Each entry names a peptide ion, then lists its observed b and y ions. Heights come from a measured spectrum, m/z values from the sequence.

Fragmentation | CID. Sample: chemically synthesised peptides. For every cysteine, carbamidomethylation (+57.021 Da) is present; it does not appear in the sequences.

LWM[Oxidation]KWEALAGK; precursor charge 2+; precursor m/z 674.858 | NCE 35
204.134 : 7 <y2+>
275.171 : 20 <y3+>
300.171 : 34 <b2+>
381.194 : 6 <b5++>
387.711 : 3 <y7++>
388.255 : 13 <y4+>
445.715 : 4 <b6++>
447.206 : 15 <b3+>
451.758 : 7 <y8++>
459.293 : 32 <y5+>
481.234 : 3 <b7++>
525.276 : 37 <y9++>
537.776 : 7 <b8++>
573.294 : 8 <b9++>
575.301 : 17 <b4+>
588.335 : 37 <y6+>
601.805 : 31 <b10++>
618.316 : 100 <y10++>
761.380 : 13 <b5+>
774.414 : 86 <y7+>
890.423 : 18 <b6+>
902.509 : 52 <y8+>
961.460 : 13 <b7+>
1049.545 : 72 <y9+>
1074.544 : 23 <b8+>
1145.581 : 25 <b9+>
1202.603 : 14 <b10+>
1235.624 : 1 <y10+>

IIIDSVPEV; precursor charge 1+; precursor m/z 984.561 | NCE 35
344.182 : 9 <y3+>
443.250 : 2 <y4+>
455.286 : 5 <b4+>
542.318 : 3 <b5+>
641.387 : 100 <b6+>
738.440 : 1 <b7+>
758.393 : 2 <y7+>
867.482 : 5 <b8+>

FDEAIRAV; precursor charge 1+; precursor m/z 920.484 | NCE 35
392.145 : 1 <b3+>
463.182 : 5 <b4+>
529.346 : 15 <y5+>
576.266 : 1 <b5+>
658.388 : 100 <y6+>
732.367 : 16 <b6+>
803.405 : 7 <b7+>

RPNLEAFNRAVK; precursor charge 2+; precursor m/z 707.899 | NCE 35
254.161 : 5 <b2+>
549.794 : 32 <b9++>
585.312 : 11 <b10++>
610.331 : 26 <b5+>
634.847 : 100 <b11++>
681.368 : 11 <b6+>
805.468 : 21 <y7+>
828.436 : 5 <b7+>
942.479 : 5 <b8+>
1161.637 : 5 <y10+>
1258.690 : 11 <y11+>

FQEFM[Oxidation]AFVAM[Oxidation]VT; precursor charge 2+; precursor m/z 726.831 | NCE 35
219.134 : 11 <y2+>
276.134 : 3 <b2+>
366.169 : 11 <y3+>
405.177 : 4 <b3+>
437.206 : 47 <y4+>
536.275 : 39 <y5+>
552.245 : 5 <b4+>
683.343 : 21 <y6+>
699.281 : 17 <b5+>
754.380 : 12 <y7+>
770.318 : 21 <b6+>
901.416 : 7 <y8+>
917.386 : 61 <b7+>
1016.455 : 100 <b8+>
1048.484 : 5 <y9+>
1087.492 : 21 <b9+>
1234.527 : 28 <b10+>

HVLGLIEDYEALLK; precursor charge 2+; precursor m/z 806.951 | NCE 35
237.135 : 11 <b2+>
260.197 : 2 <y2+>
350.219 : 5 <b3+>
373.281 : 2 <y3+>
407.240 : 4 <b4+>
444.318 : 5 <y4+>
520.324 : 17 <b5+>
573.361 : 2 <y5+>
585.295 : 3 <b10++>
620.814 : 3 <b11++>
633.408 : 18 <b6+>
677.356 : 1 <b12++>
736.424 : 14 <y6+>
738.421 : 2 <y13++>
762.451 : 7 <b7+>
851.451 : 9 <y7+>
877.478 : 11 <b8+>
980.494 : 30 <y8+>
1040.541 : 3 <b9+>
1093.578 : 36 <y9+>
1169.584 : 6 <b10+>
1206.662 : 8 <y10+>
1240.621 : 9 <b11+>
1263.683 : 40 <y11+>
1353.705 : 10 <b12+>
1376.767 : 100 <y12+>
1466.789 : 6 <b13+>
1475.836 : 6 <y13+>

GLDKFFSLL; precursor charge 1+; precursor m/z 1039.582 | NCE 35
414.235 : 3 <b4+>
561.303 : 12 <b5+>
708.372 : 27 <b6+>
754.450 : 4 <y6+>
795.404 : 19 <b7+>
869.477 : 6 <y7+>
908.488 : 100 <b8+>

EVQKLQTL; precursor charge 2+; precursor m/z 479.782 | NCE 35
229.118 : 16 <b2+>
233.150 : 100 <y2+>
243.140 : 3 <b4++>
357.177 : 13 <b3+>
361.208 : 23 <y3+>
363.711 : 3 <b6++>
365.727 : 19 <y6++>
414.235 : 45 <b7++>
415.261 : 6 <y7++>
598.356 : 3 <b5+>
602.387 : 42 <y5+>
726.414 : 23 <b6+>
730.446 : 35 <y6+>
827.462 : 10 <b7+>

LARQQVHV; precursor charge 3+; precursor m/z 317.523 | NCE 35
118.086 : 2 <y1+>
185.128 : 5 <b2+>
235.148 : 2 <b4++>
255.145 : 2 <y2+>
299.177 : 6 <b5++>
354.214 : 5 <y3+>
383.720 : 51 <y6++>
417.241 : 14 <b7++>
419.238 : 100 <y7++>
482.272 : 1 <y4+>

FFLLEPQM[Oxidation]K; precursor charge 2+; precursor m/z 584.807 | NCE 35
294.148 : 2 <y2+>
295.144 : 45 <b2+>
408.228 : 47 <b3+>
422.207 : 1 <y3+>
437.739 : 19 <y7++>
511.273 : 6 <y8++>
519.260 : 100 <y4+>
521.312 : 30 <b4+>
648.302 : 75 <y5+>
650.355 : 47 <b5+>
747.408 : 1 <b6+>
761.386 : 75 <y6+>
874.470 : 80 <y7+>
875.466 : 22 <b7+>
1021.539 : 2 <y8+>
1022.502 : 7 <b8+>